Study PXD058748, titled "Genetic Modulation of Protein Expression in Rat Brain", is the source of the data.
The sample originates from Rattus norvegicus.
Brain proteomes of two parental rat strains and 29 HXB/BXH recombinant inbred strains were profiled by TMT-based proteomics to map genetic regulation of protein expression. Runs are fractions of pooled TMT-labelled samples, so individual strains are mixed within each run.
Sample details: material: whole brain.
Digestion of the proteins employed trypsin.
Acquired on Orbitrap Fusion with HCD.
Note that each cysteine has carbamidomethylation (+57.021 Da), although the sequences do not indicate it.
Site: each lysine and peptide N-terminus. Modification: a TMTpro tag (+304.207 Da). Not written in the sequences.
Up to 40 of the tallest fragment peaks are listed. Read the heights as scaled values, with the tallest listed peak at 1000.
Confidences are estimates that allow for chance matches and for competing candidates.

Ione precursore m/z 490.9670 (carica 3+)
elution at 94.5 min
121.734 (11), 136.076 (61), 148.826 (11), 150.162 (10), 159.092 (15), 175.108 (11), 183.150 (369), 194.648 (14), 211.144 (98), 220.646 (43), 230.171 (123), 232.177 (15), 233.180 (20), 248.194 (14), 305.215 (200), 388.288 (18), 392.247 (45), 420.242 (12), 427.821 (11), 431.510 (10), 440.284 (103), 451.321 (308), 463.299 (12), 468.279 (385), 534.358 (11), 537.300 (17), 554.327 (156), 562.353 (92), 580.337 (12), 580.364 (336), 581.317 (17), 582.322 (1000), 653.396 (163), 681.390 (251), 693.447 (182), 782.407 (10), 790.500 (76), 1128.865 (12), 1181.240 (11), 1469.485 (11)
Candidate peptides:
#1 YNVPLEK (prob. 99%)
Monoisotopic mass: 1469.8739 Da; Precursor error: +3.6 ppm; Explained intensity: 88%; Backbone bonds with an ion: 6 of 6; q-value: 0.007; Residues whose order the peaks leave open: none
Peak identities: 136.076: Imm-Y, 183.150: internal PL-CO, 211.144: internal PL, 305.215: tag ion, 440.284: a1+, 451.321: y1+, 468.279: b1+, 554.327: a2+, 562.353: y2-H2O+, 580.364: y2+, 582.322: b2+, 653.396: a3+, 681.390: b3+, 693.447: y3+, 790.500: y4+